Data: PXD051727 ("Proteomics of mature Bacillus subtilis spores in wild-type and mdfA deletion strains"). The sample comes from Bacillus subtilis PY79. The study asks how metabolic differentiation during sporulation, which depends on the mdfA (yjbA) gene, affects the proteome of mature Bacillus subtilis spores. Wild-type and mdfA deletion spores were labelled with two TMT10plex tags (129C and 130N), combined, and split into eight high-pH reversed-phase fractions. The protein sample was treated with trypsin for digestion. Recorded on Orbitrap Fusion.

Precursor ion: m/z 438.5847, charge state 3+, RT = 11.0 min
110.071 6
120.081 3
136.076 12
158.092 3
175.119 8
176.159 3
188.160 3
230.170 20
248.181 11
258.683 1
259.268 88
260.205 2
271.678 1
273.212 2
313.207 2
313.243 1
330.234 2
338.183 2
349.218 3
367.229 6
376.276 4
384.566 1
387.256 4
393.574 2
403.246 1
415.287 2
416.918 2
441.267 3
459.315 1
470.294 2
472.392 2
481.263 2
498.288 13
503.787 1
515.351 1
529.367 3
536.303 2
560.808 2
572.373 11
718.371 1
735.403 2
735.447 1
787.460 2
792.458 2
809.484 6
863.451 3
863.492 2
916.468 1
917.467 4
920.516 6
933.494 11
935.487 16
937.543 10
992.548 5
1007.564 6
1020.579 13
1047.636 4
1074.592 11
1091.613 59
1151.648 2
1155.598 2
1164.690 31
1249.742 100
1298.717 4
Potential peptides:
1) [TMT6plex]-M[Oxidation]QGYGK[TMT6plex]R (confidence 90%)
Modified residues: a TMT 6/10/11-plex tag on the N-terminus, oxidation on M1 and a TMT 6/10/11-plex tag on K6 | Chemical formula: C51[13C]8H98N14[15N]2O15S | Theoretical neutral mass: 1312.7327 Da | Precursor mass error: -0.4 ppm | Share of listed intensity explained: 18% | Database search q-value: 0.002 | From protein: Probable spore germination lipoprotein YhcN (yhcN, P54598) | Taxon: Bacillus subtilis | Precursor neutral mass: 1312.732 Da
Peak identities:
110.071 6 none
120.081 3 none
136.076 12 imm(Y)
158.092 3 y(1)-NH3
175.119 8 y(1)
176.159 3 none
188.160 3 none
230.170 20 cleaved tag
248.181 11 none
258.683 1 none
259.268 88 none
260.205 2 none
271.678 1 none
273.212 2 none
313.207 2 none
313.243 1 none
330.234 2 none
338.183 2 none
349.218 3 none
367.229 6 none
376.276 4 none
384.566 1 none
387.256 4 none
393.574 2 none
403.246 1 none
415.287 2 none
416.918 2 none
441.267 3 b(2)-CH4SO
459.315 1 none
470.294 2 none
472.392 2 none
481.263 2 none
498.288 13 b(3)-CH4SO
503.787 1 none
515.351 1 y(2)-NH3
529.367 3 none
536.303 2 none
560.808 2 none
572.373 11 y(3)-NH3
718.371 1 b(5)-CH4SO
735.403 2 none
735.447 1 y(4)-NH3
787.460 2 none
792.458 2 y(5)-NH3
809.484 6 y(5)
863.451 3 none
863.492 2 none
916.468 1 none
917.467 4 none
920.516 6 y(6)-NH3
933.494 11 none
935.487 16 none
937.543 10 y(6)
992.548 5 none
1007.564 6 none
1020.579 13 none
1047.636 4 none
1074.592 11 none
1091.613 59 none
1151.648 2 none
1155.598 2 none
1164.690 31 none
1249.742 100 none
1298.717 4 none